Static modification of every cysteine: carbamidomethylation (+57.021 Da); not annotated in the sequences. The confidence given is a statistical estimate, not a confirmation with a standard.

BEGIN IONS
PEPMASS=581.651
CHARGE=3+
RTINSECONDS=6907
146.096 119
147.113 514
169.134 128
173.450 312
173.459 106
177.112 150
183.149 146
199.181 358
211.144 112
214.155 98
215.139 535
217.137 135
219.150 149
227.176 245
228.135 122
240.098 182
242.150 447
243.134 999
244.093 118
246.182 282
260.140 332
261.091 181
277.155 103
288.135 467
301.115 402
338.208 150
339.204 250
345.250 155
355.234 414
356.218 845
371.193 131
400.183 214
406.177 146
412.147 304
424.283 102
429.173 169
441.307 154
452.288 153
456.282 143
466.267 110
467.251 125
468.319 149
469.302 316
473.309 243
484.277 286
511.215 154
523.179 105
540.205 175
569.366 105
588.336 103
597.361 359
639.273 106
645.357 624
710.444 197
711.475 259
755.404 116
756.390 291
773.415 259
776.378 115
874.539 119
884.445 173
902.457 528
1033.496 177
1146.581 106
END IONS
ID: LELIQLMEQGDQVVK
Estimated probability: 0.99
Alternatives: none
Mods: none | Formula: C76H131N19O25S | Calculated mass: 1741.9284 Da | Explained intensity: 69% | Bond coverage: 13 of 14 | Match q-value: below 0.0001 | Observed mass: 1741.931 Da | Residues whose order the peaks leave open: L1-E2
Explained peaks: y1 = 147.113; int. LI-CO = 199.181; int. IQ-CO = 214.155; a2 = 215.139; int. LI = 227.176; int. QV = 228.135; int. IQ = 242.150; b2 = 243.134; int. DQ = 244.093; y2 = 246.182; int. ME = 261.091; int. QGD = 301.115; b3-H2O = 338.208; y3 = 345.250; int. LIQ = 355.234; b3 = 356.218; int. GDQV = 400.183; int. QGDQ = 429.173; a4 = 441.307; y4-NH3 = 456.282; int. LIQL = 468.319; b4 = 469.302; y4 = 473.309; int. ELIQ = 484.277; a5 = 569.366; y5 = 588.336; b5 = 597.361; y6 = 645.357; b6 = 710.444; y7-H2O = 755.404; y7-NH3 = 756.390; y7 = 773.415; y8-H2O = 884.445; y8 = 902.457; y9 = 1033.496; y10 = 1146.581

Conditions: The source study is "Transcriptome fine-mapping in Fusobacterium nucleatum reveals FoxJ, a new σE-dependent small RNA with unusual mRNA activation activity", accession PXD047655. Derived from Fusobacterium nucleatum subsp. nucleatum ATCC 23726. The proteins underwent trypsin digestion. The mass spectrometer used was Orbitrap Fusion, with HCD as the fragmentation method.